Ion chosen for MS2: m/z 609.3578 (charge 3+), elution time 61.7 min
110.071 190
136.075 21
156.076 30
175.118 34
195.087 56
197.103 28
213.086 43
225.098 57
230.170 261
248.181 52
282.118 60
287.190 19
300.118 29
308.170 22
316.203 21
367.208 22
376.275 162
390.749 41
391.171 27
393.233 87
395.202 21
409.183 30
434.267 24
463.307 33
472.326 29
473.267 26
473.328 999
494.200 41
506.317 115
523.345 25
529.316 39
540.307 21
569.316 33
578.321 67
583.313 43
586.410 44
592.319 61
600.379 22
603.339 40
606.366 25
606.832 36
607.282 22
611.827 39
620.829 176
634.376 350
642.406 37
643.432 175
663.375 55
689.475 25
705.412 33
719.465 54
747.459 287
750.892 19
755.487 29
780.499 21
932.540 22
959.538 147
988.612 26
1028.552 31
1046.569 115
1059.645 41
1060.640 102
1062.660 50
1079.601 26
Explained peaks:
- immonium H, 110.071
- immonium Y, 136.075
- internal-HG, 195.087
- internal-SH-CO, 197.103
- internal-PD, 213.086
- internal-SH, 225.098
- intact tag, 230.170
- internal-SHG, 282.118
- internal-PDS, 300.118
- internal-HGI, 308.170
- y1, 376.275
- y5++, 390.749
- b1, 393.233
- internal-SHGI, 395.202
- y6++, 434.267
- y2, 473.328
- internal-PDSHG, 494.200
- b2, 506.317
- y8++, 540.307
- b8-H2O++, 583.313
- y3, 586.410
- b8++, 592.319
- internal-PDSHGI, 607.282
- b9-H2O++, 611.827
- b9++, 620.829
- b3, 634.376
- y4, 643.432
- a4, 719.465
- b4, 747.459
- y5, 780.499
- b6, 959.538
- b7-H2O, 1028.552
- b7, 1046.569
- y8, 1079.601
Peptide call: (+229.16)-YIQIPDSHGIPK(+229.16)
Probability: 99%
Chemical formula: C79[13C]8H138N18[15N]2O22
Monoisotopic mass: 1825.0504 Da
Mass error: +0.7 ppm
Species: Mus musculus
Measured neutral mass: 1825.052 Da

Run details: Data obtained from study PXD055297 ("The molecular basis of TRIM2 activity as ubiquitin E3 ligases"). Organisms in this study: Homo sapiens and Mus musculus. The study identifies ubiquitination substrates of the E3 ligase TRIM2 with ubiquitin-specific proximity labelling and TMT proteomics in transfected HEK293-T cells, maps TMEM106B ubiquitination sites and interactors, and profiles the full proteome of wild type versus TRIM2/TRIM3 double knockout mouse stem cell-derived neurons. Experimental condition: method: TMT isobaric labelling, high pH reversed-phase fractionation, nanoLC-MS/MS DDA; fraction: fraction 3. Proteolysis: trypsin. Fragmentation technique: HCD.